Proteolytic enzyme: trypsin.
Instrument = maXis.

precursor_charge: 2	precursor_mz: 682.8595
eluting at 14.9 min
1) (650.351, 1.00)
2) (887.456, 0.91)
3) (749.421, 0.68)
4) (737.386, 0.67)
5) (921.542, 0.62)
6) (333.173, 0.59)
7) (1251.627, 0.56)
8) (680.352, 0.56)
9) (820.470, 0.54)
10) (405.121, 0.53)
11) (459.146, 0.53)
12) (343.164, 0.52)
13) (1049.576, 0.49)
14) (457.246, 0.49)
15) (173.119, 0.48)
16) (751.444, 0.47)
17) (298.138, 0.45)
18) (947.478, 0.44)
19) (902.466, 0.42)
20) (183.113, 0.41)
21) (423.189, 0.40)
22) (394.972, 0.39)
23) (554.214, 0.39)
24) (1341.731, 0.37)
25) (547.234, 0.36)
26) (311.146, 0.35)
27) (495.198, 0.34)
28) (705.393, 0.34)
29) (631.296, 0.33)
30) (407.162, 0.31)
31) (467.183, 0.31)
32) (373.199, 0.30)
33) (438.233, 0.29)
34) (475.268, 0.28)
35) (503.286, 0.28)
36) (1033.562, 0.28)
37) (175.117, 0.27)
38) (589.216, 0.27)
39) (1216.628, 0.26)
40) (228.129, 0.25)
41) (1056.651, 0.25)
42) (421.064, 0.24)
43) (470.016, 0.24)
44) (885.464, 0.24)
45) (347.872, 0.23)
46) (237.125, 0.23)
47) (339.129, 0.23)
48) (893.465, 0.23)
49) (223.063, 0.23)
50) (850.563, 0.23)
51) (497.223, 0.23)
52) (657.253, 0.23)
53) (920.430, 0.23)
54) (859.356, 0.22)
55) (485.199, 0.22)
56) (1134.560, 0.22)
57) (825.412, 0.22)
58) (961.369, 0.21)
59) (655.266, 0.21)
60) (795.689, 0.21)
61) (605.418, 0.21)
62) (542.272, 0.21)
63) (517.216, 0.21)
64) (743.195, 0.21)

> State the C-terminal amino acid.
Arginine, R.

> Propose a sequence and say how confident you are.
ISDQTAVFLTGGR
Estimated confidence: confident

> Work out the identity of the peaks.
175.117 y1, 183.113 b2-H2O, 298.138 b3-H2O, 503.286 y5, 650.351 y6, 749.421 y7, 820.470 y8, 1049.576 y10, 1251.627 y12

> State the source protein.
Phosphate import ATP-binding protein PstB 2 (pstB2, Q9HML8), residues 305 to 317.